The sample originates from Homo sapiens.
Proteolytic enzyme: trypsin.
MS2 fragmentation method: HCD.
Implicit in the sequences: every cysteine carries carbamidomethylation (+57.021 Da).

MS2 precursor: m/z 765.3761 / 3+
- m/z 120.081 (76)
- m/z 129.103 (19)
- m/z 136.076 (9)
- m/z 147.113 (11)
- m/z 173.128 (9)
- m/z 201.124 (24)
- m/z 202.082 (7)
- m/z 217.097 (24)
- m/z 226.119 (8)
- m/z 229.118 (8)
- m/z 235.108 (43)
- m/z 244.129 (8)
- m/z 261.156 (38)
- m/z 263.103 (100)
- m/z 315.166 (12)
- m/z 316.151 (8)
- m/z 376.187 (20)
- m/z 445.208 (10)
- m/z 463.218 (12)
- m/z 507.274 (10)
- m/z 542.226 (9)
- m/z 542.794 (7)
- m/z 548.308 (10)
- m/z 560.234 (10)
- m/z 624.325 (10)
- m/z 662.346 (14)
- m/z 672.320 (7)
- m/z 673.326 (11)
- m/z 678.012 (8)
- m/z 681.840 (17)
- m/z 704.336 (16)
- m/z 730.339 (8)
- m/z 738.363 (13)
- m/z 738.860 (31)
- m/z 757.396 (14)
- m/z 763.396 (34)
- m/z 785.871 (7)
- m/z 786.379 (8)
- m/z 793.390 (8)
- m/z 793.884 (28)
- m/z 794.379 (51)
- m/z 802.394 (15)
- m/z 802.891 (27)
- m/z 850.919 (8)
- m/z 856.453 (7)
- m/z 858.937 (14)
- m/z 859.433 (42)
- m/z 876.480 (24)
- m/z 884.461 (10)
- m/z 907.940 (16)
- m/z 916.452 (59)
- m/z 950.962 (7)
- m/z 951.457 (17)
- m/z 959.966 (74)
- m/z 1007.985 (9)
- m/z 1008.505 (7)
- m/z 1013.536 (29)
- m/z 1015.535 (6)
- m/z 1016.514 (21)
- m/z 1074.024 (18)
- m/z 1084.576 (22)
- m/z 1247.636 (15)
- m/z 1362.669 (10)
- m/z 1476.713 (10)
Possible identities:
1. FDLSNLQNN(+0.98)YAHLTNSSINK, probability 0.95
Molecular formula: C99H152N28O35 | Error: +3.9 ppm | Bonds covered: 17 of 19 | Protein: Probable tubulin polyglutamylase TTLL2 (TTLL2, Q9BWV7) | Residues: 285-304 | Residues whose order the peaks leave open: S16-I18
Identified fragments:
- 147.113: y1
- 261.156: y2
- 548.308: y5
- 662.346: y6
- 763.396: y7
- 876.480: y8
- 1013.536: y9
- 507.274: y9 2+
- 1084.576: y10
- 542.794: y10 2+
- 1247.636: y11
- 624.325: y11 2+
- 1362.669: y12
- 681.840: y12 2+
- 1476.713: y13
- 738.860: y13 2+
- 802.891: y14 2+
- 859.433: y15 2+
- 916.452: y16 2+
- 959.966: y17 2+
- 1016.514: y18 2+
- 678.012: y18 3+
- 1074.024: y19 2+
- 263.103: b2
- 376.187: b3
- 463.218: b4
- 129.103: y1-H2O
- 244.129: y2-NH3
- 730.339: y13-NH3 2+
- 793.884: y14-H2O 2+
- 794.379: y14-NH3 2+
- 850.919: y15-NH3 2+
- 907.940: y16-NH3 2+
- 950.962: y17-H2O 2+
- 951.457: y17-NH3 2+
- 1007.985: y18-NH3 2+
- 445.208: b4-H2O
- 560.234: b5-NH3
- 673.326: b6-NH3
- 235.108: a2
- 173.128: internal LS-CO
- 201.124: internal LS
- 202.082: internal SN
- 229.118: internal DL
- 315.166: internal LSN
- 316.151: internal DLS
- 120.081: immonium F
- 136.076: immonium Y